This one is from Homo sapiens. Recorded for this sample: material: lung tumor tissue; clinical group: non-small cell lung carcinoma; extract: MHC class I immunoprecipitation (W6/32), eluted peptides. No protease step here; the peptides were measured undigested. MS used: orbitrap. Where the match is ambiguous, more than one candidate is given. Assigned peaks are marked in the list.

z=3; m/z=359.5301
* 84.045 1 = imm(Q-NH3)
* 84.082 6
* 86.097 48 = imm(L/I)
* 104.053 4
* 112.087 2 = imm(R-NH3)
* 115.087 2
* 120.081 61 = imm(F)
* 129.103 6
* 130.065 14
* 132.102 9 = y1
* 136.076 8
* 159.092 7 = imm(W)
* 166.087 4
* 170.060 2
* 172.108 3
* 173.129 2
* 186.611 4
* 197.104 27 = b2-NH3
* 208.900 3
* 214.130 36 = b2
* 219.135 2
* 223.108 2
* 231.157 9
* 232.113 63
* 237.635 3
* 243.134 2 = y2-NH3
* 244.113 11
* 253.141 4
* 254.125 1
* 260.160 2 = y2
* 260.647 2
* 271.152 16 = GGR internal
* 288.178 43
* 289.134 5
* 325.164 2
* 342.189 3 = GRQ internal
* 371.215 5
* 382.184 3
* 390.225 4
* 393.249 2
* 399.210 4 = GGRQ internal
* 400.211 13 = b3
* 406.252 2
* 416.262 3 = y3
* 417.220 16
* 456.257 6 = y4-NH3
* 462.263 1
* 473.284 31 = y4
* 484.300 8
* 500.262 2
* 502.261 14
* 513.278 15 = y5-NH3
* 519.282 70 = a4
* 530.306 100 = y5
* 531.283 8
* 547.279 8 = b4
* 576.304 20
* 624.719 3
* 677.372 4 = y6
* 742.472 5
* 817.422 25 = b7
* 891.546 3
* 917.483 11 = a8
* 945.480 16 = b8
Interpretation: GRWFGGRQI (prob. 0.99)
Mods: none
Chemical formula: C49H73N17O11
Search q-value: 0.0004
Organism: Homo sapiens
Residues whose order the peaks leave open: G1-R2